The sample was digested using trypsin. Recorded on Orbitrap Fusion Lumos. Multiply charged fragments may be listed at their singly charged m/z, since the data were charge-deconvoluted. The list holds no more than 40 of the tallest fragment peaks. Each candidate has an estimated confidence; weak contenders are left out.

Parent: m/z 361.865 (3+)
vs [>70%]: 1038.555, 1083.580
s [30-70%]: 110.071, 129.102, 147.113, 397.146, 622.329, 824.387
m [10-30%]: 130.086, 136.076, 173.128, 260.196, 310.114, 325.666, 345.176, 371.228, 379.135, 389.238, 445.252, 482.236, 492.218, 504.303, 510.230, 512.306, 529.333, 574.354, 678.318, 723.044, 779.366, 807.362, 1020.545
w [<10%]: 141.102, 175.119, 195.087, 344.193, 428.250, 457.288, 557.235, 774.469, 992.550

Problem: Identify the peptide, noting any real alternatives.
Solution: HGDSLK[Carbamidomethyl]EIK
Assignment confidence: high

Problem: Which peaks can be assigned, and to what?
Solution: 110.071: imm(H); 129.102: y1-H2O+; 130.086: y1-NH3+; 147.113: y1+; 195.087: b2+; 260.196: y2+; 310.114: b3+; 371.228: y3-H2O+; 379.135: b4-H2O+; 389.238: y3+; 397.146: b4+; 428.250: internal LK[Carbamidomethyl]E; 445.252: y7++; 482.236: a5+; 492.218: b5-H2O+; 510.230: b5+; 574.354: y4+; 678.318: b6-NH3+; 774.469: y6+; 807.362: b7-NH3+; 824.387: b7+; 1083.580: p+

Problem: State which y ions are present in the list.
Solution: y1, y2, y3, y4, y6 and y7.

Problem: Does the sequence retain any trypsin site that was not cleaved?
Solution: None.

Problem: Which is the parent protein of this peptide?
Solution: Keratin, type II cytoskeletal 2 epidermal (Krt2, Q3TTY5), residues 406 to 414 (not unique: other genes encoding it, 1).

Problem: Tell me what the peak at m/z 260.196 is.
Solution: The ion observed at m/z 260.196 is y2+. It represents the last 2 residues (IK), charge 1+.